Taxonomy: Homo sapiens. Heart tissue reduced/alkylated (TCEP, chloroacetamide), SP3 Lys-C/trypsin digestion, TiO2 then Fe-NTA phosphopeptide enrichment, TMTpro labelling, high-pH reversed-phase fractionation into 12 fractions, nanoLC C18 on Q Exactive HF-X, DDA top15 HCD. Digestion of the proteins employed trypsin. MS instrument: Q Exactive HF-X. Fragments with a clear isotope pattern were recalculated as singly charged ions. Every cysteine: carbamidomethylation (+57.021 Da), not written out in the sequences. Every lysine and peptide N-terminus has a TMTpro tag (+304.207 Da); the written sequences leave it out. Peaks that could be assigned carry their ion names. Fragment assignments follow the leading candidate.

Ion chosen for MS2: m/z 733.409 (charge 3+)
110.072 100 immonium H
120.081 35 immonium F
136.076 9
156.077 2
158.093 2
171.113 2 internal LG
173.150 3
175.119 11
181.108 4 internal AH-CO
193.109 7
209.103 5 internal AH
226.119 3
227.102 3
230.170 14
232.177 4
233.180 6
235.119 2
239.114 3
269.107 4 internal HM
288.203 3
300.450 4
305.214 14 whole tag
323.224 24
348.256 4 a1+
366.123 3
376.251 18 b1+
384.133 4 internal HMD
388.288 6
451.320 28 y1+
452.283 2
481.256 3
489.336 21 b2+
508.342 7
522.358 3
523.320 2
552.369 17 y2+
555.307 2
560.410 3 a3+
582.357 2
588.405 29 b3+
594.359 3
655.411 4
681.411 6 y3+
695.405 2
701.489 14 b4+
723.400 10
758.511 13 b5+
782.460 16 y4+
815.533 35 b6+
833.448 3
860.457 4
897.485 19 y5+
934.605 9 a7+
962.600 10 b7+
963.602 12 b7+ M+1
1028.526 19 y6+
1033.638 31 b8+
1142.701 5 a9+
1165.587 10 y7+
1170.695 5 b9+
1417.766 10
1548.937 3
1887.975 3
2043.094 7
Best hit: ALVLGGFAHMDTETK (0.99)
PTMs: only the fixed ones | Molecular formula: C86[13C]14H162N20[15N]4O28S | Matched intensity: 73% | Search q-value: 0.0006 | Protein's organism: Homo sapiens | Order not shown by the fragments: none